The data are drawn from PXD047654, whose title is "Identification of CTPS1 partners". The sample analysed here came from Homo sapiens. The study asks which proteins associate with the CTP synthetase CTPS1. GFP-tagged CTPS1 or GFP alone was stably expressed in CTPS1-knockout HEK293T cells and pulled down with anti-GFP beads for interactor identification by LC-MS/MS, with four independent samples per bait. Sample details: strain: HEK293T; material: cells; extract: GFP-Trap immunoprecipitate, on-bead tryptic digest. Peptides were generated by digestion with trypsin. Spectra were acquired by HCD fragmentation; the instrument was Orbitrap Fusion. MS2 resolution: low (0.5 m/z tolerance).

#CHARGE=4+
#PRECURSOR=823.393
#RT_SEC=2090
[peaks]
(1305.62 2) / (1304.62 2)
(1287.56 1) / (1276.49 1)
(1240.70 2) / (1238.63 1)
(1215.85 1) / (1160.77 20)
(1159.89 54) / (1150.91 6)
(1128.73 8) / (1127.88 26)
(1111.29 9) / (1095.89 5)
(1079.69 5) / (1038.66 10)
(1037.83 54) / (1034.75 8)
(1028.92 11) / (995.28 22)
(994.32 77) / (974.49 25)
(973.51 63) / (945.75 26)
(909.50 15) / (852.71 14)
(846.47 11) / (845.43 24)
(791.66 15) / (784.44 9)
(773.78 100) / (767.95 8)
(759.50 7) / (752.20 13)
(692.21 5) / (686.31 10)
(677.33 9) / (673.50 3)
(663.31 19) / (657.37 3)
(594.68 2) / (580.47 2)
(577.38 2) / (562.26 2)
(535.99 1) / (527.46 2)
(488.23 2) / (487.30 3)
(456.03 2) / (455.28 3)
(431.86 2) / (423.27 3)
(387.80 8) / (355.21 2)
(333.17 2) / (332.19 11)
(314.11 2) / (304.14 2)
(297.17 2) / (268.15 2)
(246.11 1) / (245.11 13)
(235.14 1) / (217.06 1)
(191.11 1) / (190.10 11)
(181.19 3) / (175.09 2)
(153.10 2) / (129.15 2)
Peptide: [Acetyl]-M[Oxidation]ESRDPAQPM[Oxidation]SPGEATQSGARPADRYGLLK
Conf.: 90%
Mods: acetylation on the N-terminus, oxidation on M1 and oxidation on M10
Chemical formula: C136H220N42O49S2
Matched intensity: 68%
Backbone bonds with an ion: 10 of 29
Protein's organism: Homo sapiens
Observed mass: 3289.543 Da
Identified fragments:
- y22^3, 773.78
- y19^2, 994.32
- b8, 973.51
- y22^2, 1159.89
- y20^2, 1037.83
- y18^2, 945.75
- b8 M+1, 974.49
- b7, 845.43
- y19^3, 663.31
- y16^2, 852.71
- b1, 190.10
- b7 M+1, 846.47
- y20-H2O^3, 686.31
- b5, 677.33
- y21^2, 1111.29
- y29^3, 1034.75
- b6^2, 387.80
- y20^3, 692.21
- b7^2, 423.27
- b8^2, 487.30
- y1-H2O, 129.15
- b11, 1304.62
- b11 M+1, 1305.62